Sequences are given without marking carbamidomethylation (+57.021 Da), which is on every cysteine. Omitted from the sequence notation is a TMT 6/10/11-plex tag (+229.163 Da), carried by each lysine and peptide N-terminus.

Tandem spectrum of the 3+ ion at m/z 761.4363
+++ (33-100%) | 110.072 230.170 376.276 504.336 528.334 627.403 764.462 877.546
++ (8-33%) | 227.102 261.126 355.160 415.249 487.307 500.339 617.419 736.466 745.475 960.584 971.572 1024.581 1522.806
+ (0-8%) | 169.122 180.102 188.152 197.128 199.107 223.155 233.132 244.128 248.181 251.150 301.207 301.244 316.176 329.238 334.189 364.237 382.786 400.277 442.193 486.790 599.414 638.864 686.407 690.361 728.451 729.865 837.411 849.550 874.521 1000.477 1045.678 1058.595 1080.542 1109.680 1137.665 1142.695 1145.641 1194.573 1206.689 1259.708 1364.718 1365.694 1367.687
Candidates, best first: {"ANIVHLM[Oxidation]LSSPEQIQK": "very high"}
Monoisotopic mass: 2281.2870 Da | Backbone bonds with an ion: 15 of 15 | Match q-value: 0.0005 | From protein: Exportin-2 (CSE1L, P55060) | Position in protein: 94-109 | Species: Homo sapiens | Neutral mass: 2281.287 Da | Order taken from the database: none
Matched peaks:
mz,ion
110.07,immonium H
199.11,internal PE-CO
223.16,internal HL-CO
227.10,internal PE
230.17,whole tag
233.13,internal LM[Oxidation]-CO
251.15,internal HL
261.13,internal LM[Oxidation]
301.21,b1+
355.16,internal PEQ
376.28,y1+
415.25,b2+
442.19,internal SPEQ
487.31,y2-NH3+
500.34,a3+
504.34,y2+
528.33,b3+
617.42,y3+
627.40,b4+
728.45,y4-NH3+
736.47,a5+
745.48,y4+
764.46,b5+
849.55,a6+
874.52,y5+
877.55,b6+
960.58,b7-CH4SO+
971.57,y6+
1024.58,b7+
1058.60,y7+
1137.67,b8+
1145.64,y8+
1206.69,b9-H2O+

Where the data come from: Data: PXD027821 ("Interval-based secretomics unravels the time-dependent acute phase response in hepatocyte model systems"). Material from Homo sapiens was analysed. The sample: material: secretome (cell culture supernatant). Protease for the digest: trypsin. MS used: Q Exactive.